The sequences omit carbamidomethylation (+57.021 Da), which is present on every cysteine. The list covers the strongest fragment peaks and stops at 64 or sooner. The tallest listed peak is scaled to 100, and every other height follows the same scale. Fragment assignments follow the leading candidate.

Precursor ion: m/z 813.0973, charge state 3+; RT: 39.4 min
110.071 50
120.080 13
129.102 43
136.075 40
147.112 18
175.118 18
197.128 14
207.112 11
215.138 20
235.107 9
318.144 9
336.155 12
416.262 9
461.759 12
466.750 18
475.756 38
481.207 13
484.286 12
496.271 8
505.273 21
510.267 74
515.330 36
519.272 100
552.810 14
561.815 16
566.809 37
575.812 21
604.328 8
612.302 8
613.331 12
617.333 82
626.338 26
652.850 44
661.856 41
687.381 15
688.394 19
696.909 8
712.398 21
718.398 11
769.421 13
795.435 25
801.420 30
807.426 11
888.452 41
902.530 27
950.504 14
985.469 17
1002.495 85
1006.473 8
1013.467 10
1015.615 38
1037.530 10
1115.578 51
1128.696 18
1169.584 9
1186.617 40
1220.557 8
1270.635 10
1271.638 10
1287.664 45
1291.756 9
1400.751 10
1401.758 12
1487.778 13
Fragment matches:
| m/z | ion |
|---|---|
| 110.071 | immonium H |
| 175.118 | y1 |
| 197.128 | internal IT-H2O |
| 215.138 | internal IT |
| 416.262 | y3 |
| 466.750 | b8-H2O++ |
| 475.756 | b8++ |
| 484.286 | b4 |
| 510.267 | b9-H2O++ |
| 515.330 | y4 |
| 519.272 | b9++ |
| 566.809 | b10-H2O++ |
| 575.812 | b10++ |
| 613.331 | b5 |
| 617.333 | b11-H2O++ |
| 626.338 | b11++ |
| 652.850 | b12-H2O++ |
| 661.856 | b12++ |
| 687.381 | y6 |
| 712.398 | b6 |
| 718.398 | b13++ |
| 795.435 | b7-H2O |
| 801.420 | y7 |
| 807.426 | parent-NH3+++ |
| 888.452 | y8 |
| 950.504 | b8 |
| 985.469 | y9-NH3 |
| 1002.495 | y9 |
| 1037.530 | b9 |
| 1115.578 | y10 |
| 1169.584 | y11-NH3 |
| 1186.617 | y11 |
| 1270.635 | y12-NH3 |
| 1271.638 | y12-NH3 iso1 |
| 1287.664 | y12 |
| 1400.751 | y13 |
| 1401.758 | y13 iso1 |
| 1487.778 | y14 |
Possible sequences:
  IRVDEVTHSITALNSNGDVQIR (near certain)
Modifications: none; Theoretical neutral mass: 2436.2721 Da; Explained intensity: 73%; Bonds covered: 15 of 21; Order taken from the database: I1-D4, T7-H8, G17-D18, Q20-I21
Looks chimeric with: AYTYILTLGKENLK, charge 2, m/z 813.96; its peaks: y1 147.112, b2 235.107, b3 336.155, b5 612.302, y6 688.394, y8 902.530, y9 1015.615, y10 1128.696, y11 1291.756

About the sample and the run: This sample is of Prevotella intermedia ATCC 25611 = DSM 20706 origin. The study characterises C-terminal glycosylation and signal cleavage of type IX secretion system cargo proteins in Prevotella intermedia, which carry short or long C-terminal signal domains. Membrane and outer membrane vesicle fractions were partially deglycosylated, separated by SDS-PAGE into gel segments and analysed by LC-MS/MS; culture fluid proteins below 10 kDa were analysed to locate cleavage sites. The sample: strain: ATCC 25611; medium: brain-heart infusion and tryptic soy broth with hemin, vitamin K and cysteine; time: 24 h growth. Digested with trypsin. Which instrument? Orbitrap Fusion Lumos.